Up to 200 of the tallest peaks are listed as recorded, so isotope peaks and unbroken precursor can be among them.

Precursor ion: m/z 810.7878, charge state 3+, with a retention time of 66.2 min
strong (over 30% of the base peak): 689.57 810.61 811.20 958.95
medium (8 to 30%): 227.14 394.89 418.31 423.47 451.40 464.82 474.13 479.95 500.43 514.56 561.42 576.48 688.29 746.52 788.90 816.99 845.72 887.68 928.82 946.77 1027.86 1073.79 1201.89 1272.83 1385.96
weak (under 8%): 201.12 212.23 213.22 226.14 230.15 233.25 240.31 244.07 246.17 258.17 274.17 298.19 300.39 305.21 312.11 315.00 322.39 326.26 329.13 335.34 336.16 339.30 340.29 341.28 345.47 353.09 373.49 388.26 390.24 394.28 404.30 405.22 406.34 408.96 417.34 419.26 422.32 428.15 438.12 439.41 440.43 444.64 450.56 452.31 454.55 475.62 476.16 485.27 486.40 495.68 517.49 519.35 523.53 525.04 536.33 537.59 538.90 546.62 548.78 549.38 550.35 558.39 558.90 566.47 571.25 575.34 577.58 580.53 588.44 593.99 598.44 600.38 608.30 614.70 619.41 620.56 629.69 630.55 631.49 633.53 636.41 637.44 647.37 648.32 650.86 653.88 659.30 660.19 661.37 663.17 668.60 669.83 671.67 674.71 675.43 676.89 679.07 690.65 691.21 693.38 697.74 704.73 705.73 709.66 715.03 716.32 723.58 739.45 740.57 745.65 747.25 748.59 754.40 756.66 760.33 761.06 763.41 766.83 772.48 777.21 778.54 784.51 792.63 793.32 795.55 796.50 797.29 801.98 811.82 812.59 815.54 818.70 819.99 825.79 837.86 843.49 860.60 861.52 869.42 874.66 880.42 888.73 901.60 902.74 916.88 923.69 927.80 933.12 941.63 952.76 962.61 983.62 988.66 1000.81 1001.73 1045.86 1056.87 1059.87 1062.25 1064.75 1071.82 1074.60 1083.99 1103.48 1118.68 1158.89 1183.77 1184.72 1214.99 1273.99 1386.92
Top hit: (+304.21)-IGTIVGTVLAQDPDSANSLVR (confident)
Chemical formula: C99[13C]7H181N27[15N]2O35
Theoretical neutral mass: 2429.3450 Da
Intensity explained: 26%
From protein: Cadherin 18 (Cdh18, E9Q9Q6)
Residues: 398-418
Neutral mass: 2429.342 Da
Order not fixed by the main ion series: G2-T3, S15-R21
Fragment assignments: {"746.52": "y7", "861.52": "y8", "958.95": "y9", "479.95": "y9^2", "1073.79": "y10", "1201.89": "y11", "1272.83": "y12", "1385.96": "y13", "418.31": "b1", "576.48": "b3", "689.57": "b4", "788.90": "b5", "845.72": "b6", "423.47": "b6^2", "946.77": "b7", "1045.86": "b8", "1158.89": "b9", "1027.86": "b8-H2O", "419.26": "b1 iso1", "577.58": "b3 iso1", "690.65": "b4 iso1", "1074.60": "y10 iso1", "1273.99": "y12 iso1", "1386.92": "y13 iso1"}

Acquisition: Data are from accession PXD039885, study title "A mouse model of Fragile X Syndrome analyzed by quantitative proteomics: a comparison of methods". The sample under study is from Mus musculus. Experimental condition: material: cerebellum; tmt mix: wild type and Fmr1 knockout. Digested with trypsin. The instrument in this experiment was Orbitrap Eclipse; ions were fragmented by HCD. Fragment masses are of low resolution, good to about 0.5 m/z.